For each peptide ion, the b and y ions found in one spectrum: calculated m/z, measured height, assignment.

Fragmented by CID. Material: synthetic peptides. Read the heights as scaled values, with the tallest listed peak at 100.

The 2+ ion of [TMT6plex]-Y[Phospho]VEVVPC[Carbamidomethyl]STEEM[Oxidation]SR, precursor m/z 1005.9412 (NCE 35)
[409.186, 1] y3+
[473.200, 6] b1+
[538.229, 2] y4+
[572.268, 4] b2+
[667.272, 1] y5+
[701.311, 13] b3+
[720.311, 2] y12++
[768.319, 1] y6+
[800.379, 30] b4+
[855.351, 4] y7+
[899.448, 100] b5+
[996.500, 12] b6+
[1112.435, 79] y9+
[1156.531, 2] b7+
[1211.503, 13] y10+
[1310.572, 4] y11+
[1439.614, 3] y12+
[1473.653, 2] b10+
[1538.682, 3] y13+
[1602.696, 3] b11+

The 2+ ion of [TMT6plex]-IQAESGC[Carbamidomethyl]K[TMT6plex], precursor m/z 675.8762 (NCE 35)
[340.684, 5] y4++
[343.254, 61] b1+
[376.276, 100] y1+
[440.723, 7] y6++
[471.313, 73] b2+
[504.753, 11] y7++
[536.306, 32] y2+
[542.350, 71] b3+
[593.328, 49] y3+
[671.393, 19] b4+
[680.360, 22] y4+
[758.425, 32] b5+
[809.402, 59] y5+
[815.446, 20] b6+
[880.440, 90] y6+
[975.477, 27] b7+
[1008.498, 92] y7+

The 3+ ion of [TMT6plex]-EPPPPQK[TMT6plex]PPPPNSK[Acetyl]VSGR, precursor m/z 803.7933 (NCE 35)
[359.213, 27] b1+
[456.266, 4] b2+
[492.267, 7] y9++
[540.793, 5] y10++
[588.346, 1] y5+
[589.320, 13] y11++
[616.874, 41] b7++
[665.400, 7] b8++
[675.378, 2] y6+
[762.453, 1] b10++
[767.949, 11] y12++
[789.421, 2] y7+
[868.001, 1] b12++
[875.482, 9] b6+
[880.504, 6] y14++
[886.474, 4] y8+
[911.517, 2] b13++
[929.031, 42] y15++
[977.557, 17] y16++
[983.527, 8] y9+
[996.570, 1] b14++
[1026.084, 100] y17++
[1046.104, 2] b15++
[1080.580, 12] y10+
[1118.130, 3] b17++
[1177.632, 56] y11+
[1232.740, 5] b7+

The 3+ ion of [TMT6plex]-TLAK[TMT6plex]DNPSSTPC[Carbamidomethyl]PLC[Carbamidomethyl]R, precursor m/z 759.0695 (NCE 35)
[331.218, 2] b1+
[401.689, 6] y6++
[444.302, 6] b2+
[494.316, 49] b5++
[495.728, 2] y8++
[515.339, 2] b3+
[545.286, 4] y4+
[551.337, 24] b6++
[587.771, 2] y10++
[599.863, 4] b7++
[643.379, 11] b8++
[686.895, 14] b9++
[705.317, 19] y5+
[737.419, 100] b10++
[802.370, 14] y6+
[865.961, 7] b12++
[880.935, 4] y13++
[903.418, 4] y7+
[916.453, 3] y14++
[971.029, 4] b14++
[972.995, 4] y15++
[987.624, 4] b5+
[990.450, 3] y8+
[1051.045, 9] b15++
[1077.482, 2] y9+
[1101.667, 3] b6+
[1174.534, 12] y10+
[1288.577, 20] y11+
[1473.831, 1] b10+

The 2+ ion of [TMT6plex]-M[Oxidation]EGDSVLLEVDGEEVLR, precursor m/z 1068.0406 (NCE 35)
[377.206, 1] b1+
[387.271, 3] y3+
[506.248, 4] b2+
[516.314, 11] y4+
[636.346, 1] y11++
[645.357, 1] y5+
[678.297, 26] b4+
[702.378, 100] y6+
[765.329, 3] b5+
[817.405, 7] y7+
[864.397, 10] b6+
[879.941, 2] y16++
[916.473, 14] y8+
[977.481, 9] b7+
[1045.516, 15] y9+
[1090.565, 8] b8+
[1158.600, 9] y10+
[1219.608, 13] b9+
[1271.684, 17] y11+
[1318.676, 4] b10+
[1370.753, 30] y12+
[1433.703, 47] b11+
[1457.785, 55] y13+
[1572.812, 2] y14+
[1619.767, 4] b13+
[1629.833, 9] y15+
[1748.810, 2] b14+
[1758.876, 4] y16+
[1960.962, 3] b16+

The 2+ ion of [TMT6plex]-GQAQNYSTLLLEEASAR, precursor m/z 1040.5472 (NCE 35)
[333.188, 5] y3+
[404.225, 43] y4+
[415.250, 50] b2+
[486.287, 34] b3+
[501.285, 2] y9++
[533.268, 55] y5+
[595.325, 2] y11++
[614.346, 62] b4+
[662.310, 37] y6+
[728.389, 90] b5+
[733.878, 1] y13++
[775.394, 61] y7+
[797.907, 1] y14++
[833.426, 3] y15++
[888.479, 68] y8+
[891.452, 68] b6+
[897.455, 3] y16++
[978.484, 42] b7+
[1001.563, 39] y9+
[1079.532, 38] b8+
[1102.610, 40] y10+
[1189.642, 100] y11+
[1192.616, 73] b9+
[1305.700, 86] b10+
[1352.706, 59] y12+
[1418.784, 40] b11+
[1466.749, 59] y13+
[1547.827, 42] b12+
[1594.807, 34] y14+
[1665.844, 37] y15+
[1676.869, 31] b13+
[1747.906, 13] b14+
[1793.903, 9] y16+
[1834.938, 7] b15+
[1905.976, 10] b16+

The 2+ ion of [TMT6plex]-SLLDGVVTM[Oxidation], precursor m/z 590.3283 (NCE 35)
[166.053, 1] y1+
[267.101, 52] y2+
[366.169, 32] y3+
[430.286, 2] b2+
[465.238, 2] y4+
[522.259, 2] y5+
[543.370, 5] b3+
[637.286, 4] y6+
[658.397, 3] b4+
[715.419, 1] b5+
[814.487, 56] b6+
[913.556, 100] b7+
[1014.603, 34] b8+

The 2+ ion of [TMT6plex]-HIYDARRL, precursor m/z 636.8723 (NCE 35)
[288.203, 3] y2+
[367.229, 6] b1+
[444.304, 2] y3+
[480.313, 6] b2+
[493.274, 4] b6++
[515.341, 25] y4+
[571.325, 100] b7++
[630.368, 4] y5+
[643.377, 2] b3+
[758.403, 51] b4+
[793.432, 2] y6+
[829.441, 2] b5+
[906.516, 2] y7+
[985.542, 6] b6+

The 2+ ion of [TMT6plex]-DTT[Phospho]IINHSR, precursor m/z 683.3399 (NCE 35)
[262.151, 3] y2+
[313.672, 3] y5++
[345.197, 19] b1+
[399.210, 12] y3+
[446.245, 7] b2+
[511.245, 5] y8++
[513.253, 40] y4+
[552.768, 5] b7++
[596.284, 8] b8++
[626.337, 100] y5+
[627.259, 17] b3+
[739.421, 67] y6+
[740.343, 21] b4+
[853.427, 25] b5+
[920.435, 3] y7+
[967.470, 13] b6+
[1021.483, 11] y8+
[1104.529, 5] b7+
[1191.561, 3] b8+